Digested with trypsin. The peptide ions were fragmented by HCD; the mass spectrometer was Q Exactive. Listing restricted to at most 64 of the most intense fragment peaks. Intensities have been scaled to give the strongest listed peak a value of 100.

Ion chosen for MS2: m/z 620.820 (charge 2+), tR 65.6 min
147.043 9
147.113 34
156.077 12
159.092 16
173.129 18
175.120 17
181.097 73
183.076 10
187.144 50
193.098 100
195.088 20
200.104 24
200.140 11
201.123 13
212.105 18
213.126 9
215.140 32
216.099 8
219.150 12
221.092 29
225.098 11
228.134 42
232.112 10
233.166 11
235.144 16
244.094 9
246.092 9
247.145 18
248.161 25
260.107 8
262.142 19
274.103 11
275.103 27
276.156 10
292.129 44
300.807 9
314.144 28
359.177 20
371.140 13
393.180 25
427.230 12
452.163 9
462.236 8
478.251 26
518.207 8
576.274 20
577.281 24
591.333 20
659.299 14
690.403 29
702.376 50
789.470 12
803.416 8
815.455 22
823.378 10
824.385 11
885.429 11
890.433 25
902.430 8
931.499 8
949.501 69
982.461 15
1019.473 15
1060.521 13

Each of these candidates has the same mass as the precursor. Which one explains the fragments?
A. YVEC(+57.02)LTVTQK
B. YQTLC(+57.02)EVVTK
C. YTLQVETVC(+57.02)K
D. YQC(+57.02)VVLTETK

D, that is, YQC(+57.02)VVLTETK. b and y ions with a match: 1 for A, 5 for B, 1 for C and 9 for D.

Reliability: 90%
Matched peaks:
147.113 y1+
248.161 y2+
275.103 b2-NH3+
292.129 b2+
359.177 internal C(+57.02)VV
452.163 b3+
478.251 y4+
591.333 y5+
690.403 y6+
789.470 y7+
931.499 y8-H2O+
949.501 y8+
Further peaks fit a co-eluting peptide: GYESNINWEK (2+, m/z 620.29): b2+ 221.092, y2+ 276.156, y3+ 462.236, y4+ 576.274, y7+ 890.433, y8+ 1019.473